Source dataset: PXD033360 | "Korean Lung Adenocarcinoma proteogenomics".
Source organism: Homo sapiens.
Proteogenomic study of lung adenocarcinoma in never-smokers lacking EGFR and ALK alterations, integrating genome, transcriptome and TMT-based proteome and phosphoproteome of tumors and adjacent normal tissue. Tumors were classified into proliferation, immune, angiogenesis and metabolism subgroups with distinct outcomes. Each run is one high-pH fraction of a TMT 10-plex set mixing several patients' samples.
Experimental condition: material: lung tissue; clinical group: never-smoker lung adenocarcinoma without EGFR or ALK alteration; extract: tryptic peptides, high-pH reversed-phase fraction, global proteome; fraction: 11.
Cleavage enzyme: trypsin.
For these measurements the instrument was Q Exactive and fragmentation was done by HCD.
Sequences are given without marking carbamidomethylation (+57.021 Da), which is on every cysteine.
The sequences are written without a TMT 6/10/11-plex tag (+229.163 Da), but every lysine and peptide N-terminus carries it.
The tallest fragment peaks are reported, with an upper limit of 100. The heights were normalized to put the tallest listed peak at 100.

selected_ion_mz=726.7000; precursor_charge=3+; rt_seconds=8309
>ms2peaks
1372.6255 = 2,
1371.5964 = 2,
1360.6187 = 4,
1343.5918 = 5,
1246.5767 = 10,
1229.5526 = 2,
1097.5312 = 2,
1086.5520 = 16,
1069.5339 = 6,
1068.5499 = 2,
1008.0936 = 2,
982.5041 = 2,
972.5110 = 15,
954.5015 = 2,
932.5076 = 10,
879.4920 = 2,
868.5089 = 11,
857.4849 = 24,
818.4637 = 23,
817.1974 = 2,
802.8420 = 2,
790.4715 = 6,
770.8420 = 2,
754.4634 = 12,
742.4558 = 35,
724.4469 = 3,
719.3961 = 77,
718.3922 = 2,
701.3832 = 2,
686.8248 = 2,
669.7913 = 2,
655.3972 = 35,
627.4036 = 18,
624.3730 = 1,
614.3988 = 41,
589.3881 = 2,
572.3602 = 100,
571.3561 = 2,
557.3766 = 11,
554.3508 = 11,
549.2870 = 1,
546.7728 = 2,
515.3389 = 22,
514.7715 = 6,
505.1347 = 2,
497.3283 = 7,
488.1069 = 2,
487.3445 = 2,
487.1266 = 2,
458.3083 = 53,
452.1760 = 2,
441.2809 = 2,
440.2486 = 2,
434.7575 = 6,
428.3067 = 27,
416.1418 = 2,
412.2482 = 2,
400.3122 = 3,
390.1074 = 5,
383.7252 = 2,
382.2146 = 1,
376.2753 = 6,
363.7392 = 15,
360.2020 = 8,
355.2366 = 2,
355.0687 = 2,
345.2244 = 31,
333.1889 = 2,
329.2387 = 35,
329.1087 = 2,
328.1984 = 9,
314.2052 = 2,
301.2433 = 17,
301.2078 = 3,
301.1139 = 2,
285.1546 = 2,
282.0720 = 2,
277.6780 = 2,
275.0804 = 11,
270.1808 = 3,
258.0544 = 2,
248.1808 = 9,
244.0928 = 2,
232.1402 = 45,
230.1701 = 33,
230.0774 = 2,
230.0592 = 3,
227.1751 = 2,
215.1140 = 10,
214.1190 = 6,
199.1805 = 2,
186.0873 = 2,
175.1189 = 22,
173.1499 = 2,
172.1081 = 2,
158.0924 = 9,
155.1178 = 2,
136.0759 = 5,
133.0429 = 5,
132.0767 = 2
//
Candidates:
1. VVSGM[Oxidation]VNCNDDQGVLLGR | very strong, 99%
Molecular formula: C86[13C]4H153N26[15N]O31S2 | Intensity explained: 85% | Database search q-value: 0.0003 | Protein match: Protein-glutamine gamma-glutamyltransferase 2 (TGM2, P21980) | Protein positions: 223-240 | Protein's organism: Homo sapiens | Observed mass: 2177.078 Da
Fragment annotation: 133.04 = C(cam) immonium; 158.09 = y1-NH3; 175.12 = y1; 186.09 = internal-QG; 199.18 = internal-LL-CO; 214.12 = internal-VN; 215.11 = y2-NH3; 227.18 = internal-LL; 230.08 = internal-ND; 230.17 = intact tag; 232.14 = y2; 244.09 = internal-DQ; 270.18 = internal-GVL; 275.08 = internal-NC; 285.15 = internal-QGV; 301.11 = internal-DQG; 301.24 = a1; 328.20 = y3-NH3; 329.24 = b1; 345.22 = y3; 390.11 = internal-CND; 400.31 = a2; 416.14 = internal-DDQG; 428.31 = b2; 441.28 = y4-NH3; 458.31 = y4; 487.34 = a3; 497.33 = b3-H2O; 505.13 = internal-CNDD; 515.34 = b3; 554.35 = b4-H2O; 557.38 = y5; 572.36 = b4; 614.40 = y6; 655.40 = b5-CH4SO; 701.38 = b5-H2O; 719.40 = b5; 742.46 = y7; 754.46 = b6-CH4SO; 790.47 = a6; 818.46 = b6; 857.48 = y8; 868.51 = b7-CH4SO; 932.51 = b7; 954.50 = y9-H2O; 972.51 = y9; 1068.55 = y10-H2O; 1069.53 = y10-NH3; 1086.55 = y10; 1229.55 = y11-NH3; 1246.58 = y11; 1343.59 = y12-NH3; 1360.62 = y12